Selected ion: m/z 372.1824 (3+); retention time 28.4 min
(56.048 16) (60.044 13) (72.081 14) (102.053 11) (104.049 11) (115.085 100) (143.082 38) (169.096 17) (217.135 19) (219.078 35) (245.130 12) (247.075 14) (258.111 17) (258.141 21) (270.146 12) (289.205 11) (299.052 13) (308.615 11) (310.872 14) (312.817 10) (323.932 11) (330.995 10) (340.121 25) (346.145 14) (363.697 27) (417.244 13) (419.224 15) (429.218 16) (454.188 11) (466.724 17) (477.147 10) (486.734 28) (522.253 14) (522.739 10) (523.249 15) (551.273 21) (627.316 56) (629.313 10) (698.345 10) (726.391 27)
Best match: AADMVSDHIR
P(correct): 99%
PTMs: none; Molecular formula: C45H75N15O16S; Calculated mass: 1113.5237 Da; Precursor neutral mass: 1113.525 Da; Order not fixed by the main ion series: S6-R10
Matched peaks: immonium S (60.044) | immonium V (72.081) | a(2) (115.085) | b(2) (143.082) | DM-CO internal (219.078) | DM internal (247.075) | b(3) (258.111) | DMV internal (346.145) | y(6)^2 (363.697) | y(7)^2 (429.218) | y(8)^2 (486.734) | y(9)^2 (522.253) | y(5) (627.316) | y(6) (726.391)

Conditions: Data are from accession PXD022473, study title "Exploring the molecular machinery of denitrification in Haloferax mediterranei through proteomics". The sample material stems from Haloferax mediterranei ATCC 33500. Enzyme used for proteolysis: trypsin. Ion dissociation was performed by CID.